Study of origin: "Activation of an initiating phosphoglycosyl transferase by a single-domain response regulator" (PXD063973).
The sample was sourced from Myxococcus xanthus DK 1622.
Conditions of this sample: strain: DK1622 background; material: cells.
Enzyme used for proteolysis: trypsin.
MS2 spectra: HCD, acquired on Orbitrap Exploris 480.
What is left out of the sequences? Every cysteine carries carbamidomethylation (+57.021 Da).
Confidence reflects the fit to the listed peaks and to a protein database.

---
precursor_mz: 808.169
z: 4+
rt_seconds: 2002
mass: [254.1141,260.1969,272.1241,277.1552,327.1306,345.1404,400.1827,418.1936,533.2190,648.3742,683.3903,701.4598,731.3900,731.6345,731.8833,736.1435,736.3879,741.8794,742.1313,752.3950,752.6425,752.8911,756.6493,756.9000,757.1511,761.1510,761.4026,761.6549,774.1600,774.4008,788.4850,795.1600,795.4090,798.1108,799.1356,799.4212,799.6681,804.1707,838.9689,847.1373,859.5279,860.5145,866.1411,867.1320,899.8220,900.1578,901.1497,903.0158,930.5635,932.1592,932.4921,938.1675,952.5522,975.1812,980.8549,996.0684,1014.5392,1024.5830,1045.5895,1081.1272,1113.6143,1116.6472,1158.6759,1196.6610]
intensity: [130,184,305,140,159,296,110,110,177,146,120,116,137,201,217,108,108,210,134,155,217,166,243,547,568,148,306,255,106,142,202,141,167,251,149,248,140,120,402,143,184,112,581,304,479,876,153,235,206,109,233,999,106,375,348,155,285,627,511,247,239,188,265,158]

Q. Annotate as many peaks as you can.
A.
y2: 260.1969
y7: 701.4598
y8: 788.4850
y9: 859.5279
y10: 930.5635
y11: 1045.5895
y12: 1158.6759
y13++: 648.3742
y17++: 838.9689
y18++: 903.0158
y19++: 952.5522
y20++: 996.0684
y21++: 1024.5830
y21+++: 683.3903
y22++: 1081.1272
y23++: 1116.6472
y24++: 1196.6610
y24+++: 798.1108
y25+++: 847.1373
y26+++: 866.1411
y27+++: 899.8220
y28+++: 938.1675
y29+++: 980.8549
y30+++: 1014.5392
y30++++: 761.1510
b4: 418.1936
b5: 533.2190
b3-H2O: 272.1241
b4-H2O: 400.1827
internal TQD-H2O: 327.1306
internal TQD: 345.1404
y30++++ iso1: 761.4026
y30++++ iso2: 761.6549
y27+++ iso1: 900.1578

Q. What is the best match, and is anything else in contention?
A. TSTQDTGFCALGSVKPNIGHLDAASGIASLIK (0.99)